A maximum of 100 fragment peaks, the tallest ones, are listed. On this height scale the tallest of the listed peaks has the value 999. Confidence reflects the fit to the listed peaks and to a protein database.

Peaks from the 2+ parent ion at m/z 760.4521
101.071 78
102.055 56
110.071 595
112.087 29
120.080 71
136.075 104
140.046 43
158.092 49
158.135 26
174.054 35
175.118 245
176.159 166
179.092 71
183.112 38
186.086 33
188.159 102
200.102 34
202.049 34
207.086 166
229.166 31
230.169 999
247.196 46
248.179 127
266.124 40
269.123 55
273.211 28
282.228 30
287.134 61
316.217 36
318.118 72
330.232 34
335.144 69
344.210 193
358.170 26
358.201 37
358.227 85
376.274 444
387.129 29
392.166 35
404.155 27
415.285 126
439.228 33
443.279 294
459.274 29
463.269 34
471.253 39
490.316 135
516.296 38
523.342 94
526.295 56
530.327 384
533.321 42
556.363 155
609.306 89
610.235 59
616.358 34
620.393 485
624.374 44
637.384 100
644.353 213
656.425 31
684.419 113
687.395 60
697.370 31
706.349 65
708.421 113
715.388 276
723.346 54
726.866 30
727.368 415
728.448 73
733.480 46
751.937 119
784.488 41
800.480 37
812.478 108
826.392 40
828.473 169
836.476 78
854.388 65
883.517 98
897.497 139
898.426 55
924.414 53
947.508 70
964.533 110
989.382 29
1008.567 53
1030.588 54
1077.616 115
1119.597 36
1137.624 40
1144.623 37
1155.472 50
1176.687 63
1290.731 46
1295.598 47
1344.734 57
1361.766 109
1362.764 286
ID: [TMT6plex]-NVIQQAFNK[TMT6plex]
Estimated confidence: almost certain
Alternatives: nothing close
Mods: a TMT 6/10/11-plex tag on the N-terminus and a TMT 6/10/11-plex tag on K9 | Elemental formula: C63[13C]8H116N16[15N]2O18 | Precursor mass error: -1.8 ppm | Intensity explained: 36% | Cleavages seen: 8 of 8 | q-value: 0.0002 | Measured neutral mass: 1518.890 Da | Residues whose order the peaks leave open: none
What each peak is: imm(Q) (101.071), imm(F) (120.080), tag ion (230.169), a1 (316.217), b1 (344.210), y1 (376.274), a2 (415.285), b2 (443.279), y2 (490.316), b3 (556.363), y3 (637.384), a4 (656.425), b4 (684.419), y4 (708.421), p-NH3^2 (751.937), a5 (784.488), b5 (812.478), y5 (836.476), b6 (883.517), y6-NH3 (947.508), y6 (964.533), b7 (1030.588), y7 (1077.616), b8 (1144.623), y8 (1176.687)

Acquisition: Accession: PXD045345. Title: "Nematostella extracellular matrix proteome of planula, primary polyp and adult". Biological source: Nematostella vectensis. Protein digestion was performed with trypsin. Measurements were performed with Q Exactive as the instrument.